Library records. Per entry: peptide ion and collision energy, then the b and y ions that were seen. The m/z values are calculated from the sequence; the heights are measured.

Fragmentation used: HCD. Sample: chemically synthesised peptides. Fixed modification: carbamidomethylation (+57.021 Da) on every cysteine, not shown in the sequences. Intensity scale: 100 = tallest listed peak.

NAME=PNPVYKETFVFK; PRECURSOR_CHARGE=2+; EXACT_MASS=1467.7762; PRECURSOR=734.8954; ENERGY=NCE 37
147.113|29 (y1)
212.103|100 (b2)
294.181|43 (y2)
309.156|12 (b3)
393.250|8 (y3)
408.224|9 (b4)
449.755|2 (y7 2+)
531.287|5 (y8 2+)
540.318|10 (y4)
571.287|3 (b5)
580.821|3 (y9 2+)
588.308|2 (b10 2+)
629.348|19 (y10 2+)
641.366|16 (y5)
686.369|3 (y11 2+)
699.382|1 (b6)
770.408|19 (y6)
898.503|19 (y7)
1061.567|30 (y8)
1076.541|1 (b9)
1160.635|6 (y9)
1257.688|16 (y10)

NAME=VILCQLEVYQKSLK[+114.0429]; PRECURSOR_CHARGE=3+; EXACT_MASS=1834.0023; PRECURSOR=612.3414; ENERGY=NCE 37
213.160|100 (b2)
261.156|84 (y1)
326.244|13 (b3)
374.240|27 (y2)
461.272|22 (y3)
486.274|8 (b4)
589.367|66 (y4)
614.333|21 (b5)
717.425|21 (y5)
727.417|13 (b6)
856.460|15 (b7)
880.489|55 (y6)
979.557|34 (y7)
1108.600|30 (y8)
1221.684|16 (y9)

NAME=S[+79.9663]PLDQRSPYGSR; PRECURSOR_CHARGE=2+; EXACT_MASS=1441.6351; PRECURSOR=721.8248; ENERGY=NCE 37
175.119|13 (y1)
262.151|2 (y2)
319.172|4 (y3)
411.714|2 (y7 2+)
475.744|100 (y8 2+)
482.236|1 (y4)
533.257|9 (y9 2+)
579.289|14 (y5)
589.799|7 (y10 2+)
638.326|72 (y11 2+)
666.321|19 (y6)
1065.507|1 (y9)

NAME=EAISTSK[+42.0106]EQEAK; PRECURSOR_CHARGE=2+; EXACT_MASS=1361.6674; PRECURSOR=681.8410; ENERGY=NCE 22
147.113|9 (y1)
201.087|33 (b2)
218.150|11 (y2)
314.171|29 (b3)
347.193|9 (y3)
401.203|9 (b4)
431.219|1 (y7 2+)
475.251|13 (y4)
481.743|5 (y8 2+)
502.251|4 (b5)
525.259|37 (y9 2+)
581.801|51 (y10 2+)
604.294|20 (y5)
617.320|4 (y11 2+)
759.388|2 (b7)
774.399|18 (y6)
861.431|50 (y7)
888.431|4 (b8)
962.479|41 (y8)
1016.490|4 (b9)
1049.511|100 (y9)
1145.532|5 (b10)
1162.595|9 (y10)
1216.569|7 (b11)

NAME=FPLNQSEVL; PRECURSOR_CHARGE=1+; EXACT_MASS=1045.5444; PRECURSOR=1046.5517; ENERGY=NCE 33
245.128|100 (b2)
358.213|39 (b3)
472.255|99 (b4)
600.314|61 (b5)
687.346|28 (b6)
816.389|50 (b7)
899.483|19 (y8)
915.457|35 (b8)

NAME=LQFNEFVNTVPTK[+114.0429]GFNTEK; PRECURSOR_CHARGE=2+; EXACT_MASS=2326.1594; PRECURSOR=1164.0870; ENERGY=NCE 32
242.150|16 (b2)
377.203|3 (y3)
389.218|4 (b3)
491.246|5 (y4)
503.261|2 (b4)
632.304|7 (b5)
638.314|5 (y5)
668.349|1 (y11 2+)
695.336|18 (y6)
779.372|3 (b6)
878.441|4 (b7)
937.474|9 (y7)
1038.521|3 (y8)
1135.574|100 (y9)
1234.643|11 (y10)
1335.690|9 (y11)
1449.733|16 (y12)
1548.802|8 (y13)
1695.870|3 (y14)
1824.913|2 (y15)

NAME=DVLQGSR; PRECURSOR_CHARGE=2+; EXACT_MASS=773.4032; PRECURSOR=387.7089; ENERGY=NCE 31
175.119|21 (y1)
215.103|30 (b2)
262.151|2 (y2)
280.661|6 (y5 2+)
319.172|43 (y3)
328.187|3 (b3)
447.231|55 (y4)
560.315|100 (y5)

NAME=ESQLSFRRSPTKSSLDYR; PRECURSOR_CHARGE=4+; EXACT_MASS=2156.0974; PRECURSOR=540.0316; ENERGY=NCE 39
175.119|24 (y1)
217.082|5 (b2)
338.182|100 (y2)
453.209|19 (y3)
531.278|2 (b14 3+)
566.293|8 (y4)
567.301|4 (y14 3+)
577.296|1 (y10 2+)
604.995|2 (y15 3+)
607.315|1 (b16 3+)
647.682|2 (y16 3+)
653.325|11 (y5)
655.347|2 (y11 2+)
676.692|4 (y17 3+)
709.381|4 (b12 2+)
740.357|10 (y6)
868.452|2 (y7)

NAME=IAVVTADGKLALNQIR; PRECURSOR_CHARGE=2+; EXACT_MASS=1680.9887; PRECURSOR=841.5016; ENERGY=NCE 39
175.119|28 (y1)
185.128|100 (b2)
284.197|46 (b3)
288.203|6 (y2)
383.265|3 (b4)
416.262|5 (y3)
484.313|2 (b5)
506.817|3 (y9 2+)
530.305|11 (y4)
564.330|3 (y10 2+)
599.849|4 (y11 2+)
643.389|13 (y5)
650.373|6 (y12 2+)
714.426|37 (y6)
784.960|2 (y15 2+)
827.510|46 (y7)
955.605|9 (y8)
1012.626|72 (y9)
1127.653|32 (y10)
1198.690|38 (y11)
1299.738|54 (y12)
1398.806|20 (y13)
1497.875|2 (y14)